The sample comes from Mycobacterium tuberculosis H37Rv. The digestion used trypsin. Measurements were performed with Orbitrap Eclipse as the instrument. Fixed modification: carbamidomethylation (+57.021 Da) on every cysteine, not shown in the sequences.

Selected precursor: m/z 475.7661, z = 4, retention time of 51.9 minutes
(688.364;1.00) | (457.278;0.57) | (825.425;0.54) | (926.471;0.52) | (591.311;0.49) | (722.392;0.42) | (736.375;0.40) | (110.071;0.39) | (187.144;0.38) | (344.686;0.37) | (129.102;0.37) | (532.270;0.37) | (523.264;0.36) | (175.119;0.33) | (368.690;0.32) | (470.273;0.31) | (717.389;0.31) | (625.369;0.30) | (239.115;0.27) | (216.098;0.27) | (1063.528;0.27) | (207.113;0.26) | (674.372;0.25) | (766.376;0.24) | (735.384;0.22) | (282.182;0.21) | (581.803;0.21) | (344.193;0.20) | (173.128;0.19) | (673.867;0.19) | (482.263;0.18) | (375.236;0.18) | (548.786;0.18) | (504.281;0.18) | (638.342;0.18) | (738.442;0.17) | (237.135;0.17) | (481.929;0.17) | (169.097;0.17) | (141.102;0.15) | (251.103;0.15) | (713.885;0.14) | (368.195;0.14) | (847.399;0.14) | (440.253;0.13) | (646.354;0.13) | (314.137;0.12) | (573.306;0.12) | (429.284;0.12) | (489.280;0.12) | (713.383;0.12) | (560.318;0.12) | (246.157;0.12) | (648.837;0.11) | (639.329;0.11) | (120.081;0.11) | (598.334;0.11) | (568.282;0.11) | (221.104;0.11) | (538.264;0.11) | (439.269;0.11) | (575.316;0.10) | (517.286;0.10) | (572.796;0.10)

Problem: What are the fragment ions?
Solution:
imm. H: 110.07
PA-CO internal: 141.10
PA internal: 169.10
y1: 175.12
SGA internal: 216.10
HT-H2O internal: 221.10
VH internal: 237.14
HT internal: 239.12
ALP internal: 282.18
PSE internal: 314.14
b4: 344.19
y6^2+: 344.69
y3: 375.24
a5: 429.28
b5-H2O: 439.27
b5-NH3: 440.25
b5: 457.28
y13^3+: 481.93
y13^3+ M+1: 482.26
y4: 504.28
y9-H2O^2+: 523.26
y9^2+: 532.27
y10-H2O^2+: 572.80
y5-H2O: 573.31
y10^2+: 581.80
y5: 591.31
b12-NH3^2+: 598.33
b7: 625.37
y11^2+: 638.34
y12^2+: 673.87
y12^2+ M+1: 674.37
y6: 688.36
y13-H2O^2+: 713.38
y13-H2O^2+ M+1: 713.89
y13^2+: 722.39
y7: 825.43
y8: 926.47
y9: 1063.53

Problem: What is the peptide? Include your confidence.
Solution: KSGALPALVHTHPSETVR
Confidence in the match: 99%
Lower-ranked matches: none in contention

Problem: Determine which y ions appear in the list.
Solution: y1, y3, y4, y5, y6, y7, y8, y9, y10, y11, y12 and y13.

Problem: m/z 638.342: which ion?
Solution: The peak at m/z 638.342 is assigned to y11^2+, which represents the last 11 residues (LVHTHPSETVR), charge 2+.

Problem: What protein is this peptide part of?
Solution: Probable cystathionine beta-synthase Rv1077 (cbs, P9WP51), residues 337 to 354.